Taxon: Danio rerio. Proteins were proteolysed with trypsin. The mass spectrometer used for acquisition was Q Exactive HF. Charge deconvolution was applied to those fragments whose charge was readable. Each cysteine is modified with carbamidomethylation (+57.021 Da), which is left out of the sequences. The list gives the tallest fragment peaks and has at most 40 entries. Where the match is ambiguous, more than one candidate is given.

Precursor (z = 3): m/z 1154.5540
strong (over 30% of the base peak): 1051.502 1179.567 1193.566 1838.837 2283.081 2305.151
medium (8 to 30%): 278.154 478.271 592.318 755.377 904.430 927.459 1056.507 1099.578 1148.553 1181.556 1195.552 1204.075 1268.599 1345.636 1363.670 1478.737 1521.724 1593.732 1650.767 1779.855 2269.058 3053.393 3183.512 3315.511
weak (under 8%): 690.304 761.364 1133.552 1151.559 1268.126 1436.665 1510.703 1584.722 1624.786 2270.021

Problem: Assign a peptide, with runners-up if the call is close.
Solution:
1. FRCPETLFQPSFIGMESAGIHETAYNSIMK | 0.99

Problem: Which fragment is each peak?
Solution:
mz,ion
278.154,y2
478.271,y4
592.318,y5
755.377,y6
927.459,y8
1056.507,y9
1193.566,y10
1521.724,y14
761.364,y14++
1650.767,y15
1838.837,y17
2283.081,y21
690.304,b5
904.430,b7
1051.502,b8
1179.567,b9
1363.670,b11
1510.703,b12
2269.058,b20
3315.511,b29
1345.636,b11-H2O
3053.393,b27-H2O
1151.559,a9
1148.553,prec-H2O+++

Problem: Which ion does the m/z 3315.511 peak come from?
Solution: The peak at m/z 3315.511 is assigned to b29, which represents the first 29 residues (FRCPETLFQPSFIGMESAGIHETAYNSIM), charge 1+.

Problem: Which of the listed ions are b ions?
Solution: b5, b7, b8, b9, b11, b12, b20 and b29.